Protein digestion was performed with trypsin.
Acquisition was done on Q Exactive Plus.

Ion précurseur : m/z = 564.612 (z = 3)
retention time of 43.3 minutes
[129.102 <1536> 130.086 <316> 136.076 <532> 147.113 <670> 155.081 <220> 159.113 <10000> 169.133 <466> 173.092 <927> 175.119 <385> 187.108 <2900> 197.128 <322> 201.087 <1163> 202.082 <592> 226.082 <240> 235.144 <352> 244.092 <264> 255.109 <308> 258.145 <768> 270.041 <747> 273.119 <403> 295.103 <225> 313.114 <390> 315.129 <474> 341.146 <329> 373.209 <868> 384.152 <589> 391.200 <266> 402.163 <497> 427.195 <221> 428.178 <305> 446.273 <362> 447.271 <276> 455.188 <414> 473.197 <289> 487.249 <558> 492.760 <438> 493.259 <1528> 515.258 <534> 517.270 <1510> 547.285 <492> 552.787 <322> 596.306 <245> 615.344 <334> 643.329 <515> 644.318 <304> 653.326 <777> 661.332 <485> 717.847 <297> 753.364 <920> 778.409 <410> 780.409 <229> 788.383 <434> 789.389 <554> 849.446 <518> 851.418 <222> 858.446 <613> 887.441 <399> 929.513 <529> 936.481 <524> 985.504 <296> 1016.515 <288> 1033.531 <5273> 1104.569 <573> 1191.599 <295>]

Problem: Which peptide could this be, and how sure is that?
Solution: SVAENSAPSAYKNPEK
Estimated probability: 0.99

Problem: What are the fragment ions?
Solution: 129.102: y1-H2O+, 130.086: y1-NH3+, 136.076: immonium Y, 147.113: y1+, 159.113: a2+, 173.092: AE-CO internal, 187.108: b2+, 201.087: AE internal, 202.082: NS internal, 226.082: EN-H2O internal, 244.092: EN internal, 255.109: NSA-H2O internal, 258.145: b3+, 273.119: NSA internal, 315.129: AEN internal, 341.146: NPE internal, 373.209: y3+, 402.163: AENS internal, 487.249: y4+, 517.270: y9++, 547.285: PSAYK internal, 552.787: y10++, 596.306: y11++, 615.344: y5+, 644.318: y12-H2O++, 653.326: y12++, 661.332: PSAYKN internal, 717.847: y13++, 753.364: y14++, 778.409: y6+, 849.446: y7+, 936.481: y8+, 1033.531: y9+, 1104.569: y10+, 1191.599: y11+

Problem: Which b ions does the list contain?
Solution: b2 and b3.

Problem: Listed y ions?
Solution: y1, y3, y4, y5, y6, y7, y8, y9, y10, y11, y12, y13 and y14.

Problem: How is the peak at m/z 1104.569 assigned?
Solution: The peak at m/z 1104.569 is the ion y10+, which here means the last 10 residues (APSAYKNPEK), charge 1+.